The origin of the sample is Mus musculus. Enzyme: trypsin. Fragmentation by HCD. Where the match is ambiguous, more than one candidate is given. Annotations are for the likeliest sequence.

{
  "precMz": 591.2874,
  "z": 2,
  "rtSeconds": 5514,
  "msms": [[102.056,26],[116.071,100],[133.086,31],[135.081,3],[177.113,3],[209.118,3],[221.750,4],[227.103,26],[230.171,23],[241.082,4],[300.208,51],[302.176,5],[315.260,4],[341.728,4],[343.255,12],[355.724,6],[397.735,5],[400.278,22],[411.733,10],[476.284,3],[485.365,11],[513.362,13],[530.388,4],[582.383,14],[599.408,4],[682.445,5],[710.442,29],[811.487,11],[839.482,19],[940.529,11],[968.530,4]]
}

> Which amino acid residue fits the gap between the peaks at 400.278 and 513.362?
The spacing of 113.084 matches leucine or isoleucine (L/I), whose residue mass is 113.084.

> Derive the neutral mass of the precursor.
Computed: 1180.560 Da. Method: (m/z − 1.00728) × 2.

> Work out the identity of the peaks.
y1 +P = 116.07; b1 +(+229.16)-L = 343.26; b2 +G = 400.28; b3 +L = 513.36; y2-H2O = 227.10; b4-H3PO4 = 582.38; b5-H3PO4 = 710.44; b6-H3PO4 = 839.48; b7-H3PO4 = 968.53; a1 = 315.26; a3 = 485.37; immonium E = 102.06; tag ion = 230.17

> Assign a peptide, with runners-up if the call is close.
  (+229.16)-LGLS(+79.97)QEEP - 0.99

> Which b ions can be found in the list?
b1, b2 and b3.

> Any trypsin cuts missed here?
Count: 0.

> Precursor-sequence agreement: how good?
m/z calculated: 591.2863. Resulting error: +1.9 ppm.

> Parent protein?
Maspardin (Spg21, Q9CQC8), residues 301 to 308.